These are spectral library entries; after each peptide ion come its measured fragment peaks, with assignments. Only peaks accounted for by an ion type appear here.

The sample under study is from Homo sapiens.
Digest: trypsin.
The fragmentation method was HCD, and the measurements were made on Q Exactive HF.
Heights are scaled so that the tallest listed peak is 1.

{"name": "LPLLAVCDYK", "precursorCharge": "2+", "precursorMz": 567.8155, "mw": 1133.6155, "mz_values": [129.10,130.09,136.08,147.11,183.15,211.14,212.15,298.21,310.17,324.23,511.28,528.21,627.28,698.32,811.40,924.48,1021.54], "intensity_values": [0.58,0.24,0.63,0.45,0.94,1.00,0.13,0.10,0.69,0.54,0.24,0.24,0.16,0.55,0.69,0.46,0.14], "ann": ["y1-H2O","y1-NH3","imm Y","y1","a2","b2","b2 iso1","int. LLA","y2","b3","y9^2","y4","y5","y6","y7","y8","y9"]}
Estimated probability: 99%

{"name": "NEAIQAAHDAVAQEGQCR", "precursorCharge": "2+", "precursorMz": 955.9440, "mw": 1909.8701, "mz_values": [175.12,216.10,244.09,287.13,313.19,315.13,428.21,463.21,556.27,592.26,607.27,610.28,627.31,678.31,698.35,720.31,733.34,733.83,742.34,791.35,798.88,834.40,890.41,898.92,946.94,947.44,950.43,961.46,1021.47,1076.48,1120.54,1191.57,1213.54,1266.56,1284.58,1355.61,1466.64,1483.68,1596.76], "intensity_values": [0.08,0.06,0.63,0.07,0.06,1.00,0.28,0.19,0.06,0.10,0.11,0.07,0.25,0.07,0.10,0.13,0.10,0.20,0.14,0.46,0.13,0.26,0.23,0.09,0.11,0.35,0.18,0.40,0.17,0.50,0.15,0.07,0.72,0.05,0.54,0.54,0.10,0.40,0.08], "ann": ["y1","a2","b2","a3","int. AIQ","b3","b4","y4","b5","y5","y11^2","b6-NH3","b6","y13^2","b7","y6","y14-H2O^2","y14-NH3^2","y14^2","y7","y15^2","y16^2","y8","y17^2","prec-H2O^2","prec-NH3^2","b9","y9","b10","y10","b11","b12","y11","y12-H2O","y12","y13","y14-NH3","y14","y15"]}
Estimated probability: 99%

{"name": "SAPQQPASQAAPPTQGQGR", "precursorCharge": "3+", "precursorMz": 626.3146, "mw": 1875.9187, "mz_values": [101.07,131.08,159.08,175.12,198.09,216.10,226.12,354.18,366.18,367.20,372.19,384.19,411.71,417.22,420.72,512.24,522.27,526.26,545.28,609.30,646.32,743.38,840.43,911.47], "intensity_values": [0.07,0.08,0.05,0.06,0.05,0.05,0.10,0.20,0.04,0.05,0.15,0.14,0.04,0.05,1.00,0.09,0.06,0.08,0.03,0.08,0.07,0.35,0.88,0.09], "ann": ["imm Q","a2","b2","y1","int. SQ-H2O","int. SQ","int. PQ","int. PQQ","b4-H2O","int. APPT","y7^2","b4","y8-H2O^2","y4","y8^2","b5","int. PQQPA","int. PASQAA","y5","b6","y6","y7","y8","y9"]}
Estimated probability: 98%